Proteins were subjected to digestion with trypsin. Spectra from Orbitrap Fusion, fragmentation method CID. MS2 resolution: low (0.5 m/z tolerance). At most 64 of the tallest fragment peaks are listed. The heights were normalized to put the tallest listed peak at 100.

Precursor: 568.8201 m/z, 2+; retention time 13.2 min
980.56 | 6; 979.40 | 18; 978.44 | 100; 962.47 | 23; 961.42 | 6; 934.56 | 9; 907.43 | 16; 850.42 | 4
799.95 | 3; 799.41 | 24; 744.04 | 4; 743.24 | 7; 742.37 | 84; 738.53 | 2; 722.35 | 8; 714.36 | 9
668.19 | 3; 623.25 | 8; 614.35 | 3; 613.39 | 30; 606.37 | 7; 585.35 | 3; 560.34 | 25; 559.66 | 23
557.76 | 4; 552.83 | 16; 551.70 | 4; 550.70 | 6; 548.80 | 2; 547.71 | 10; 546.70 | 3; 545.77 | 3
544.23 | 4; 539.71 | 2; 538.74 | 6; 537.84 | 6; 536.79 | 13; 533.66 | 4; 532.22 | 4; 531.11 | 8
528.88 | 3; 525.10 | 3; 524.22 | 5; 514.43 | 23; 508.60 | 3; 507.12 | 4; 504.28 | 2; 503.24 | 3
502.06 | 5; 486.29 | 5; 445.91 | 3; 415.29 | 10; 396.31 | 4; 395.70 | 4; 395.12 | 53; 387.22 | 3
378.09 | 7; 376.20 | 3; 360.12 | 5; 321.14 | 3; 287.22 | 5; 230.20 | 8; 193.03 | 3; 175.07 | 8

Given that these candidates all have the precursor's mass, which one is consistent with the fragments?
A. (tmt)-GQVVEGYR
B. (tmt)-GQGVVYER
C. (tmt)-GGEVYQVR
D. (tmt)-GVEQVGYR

Answer A: (tmt)-GQVVEGYR. The matched b and y ions number 13 for A, 6 for B, 4 for C and 8 for D.

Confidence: 99%
Labelled peaks: 175.07 is y1 | 287.22 is b1 | 321.14 is y2-NH3 | 378.09 is y3-NH3 | 387.22 is a2 | 395.12 is y3 | 415.29 is b2 | 486.29 is a3 | 514.43 is b3 | 524.22 is y4 | 559.66 is parent-H2O²⁺ | 585.35 is a4 | 613.39 is b4 | 614.35 is b4 iso1 | 623.25 is y5 | 714.36 is a5 | 722.35 is y6 | 742.37 is b5 | 743.24 is b5 iso1 | 799.41 is b6 | 850.42 is y7 | 962.47 is b7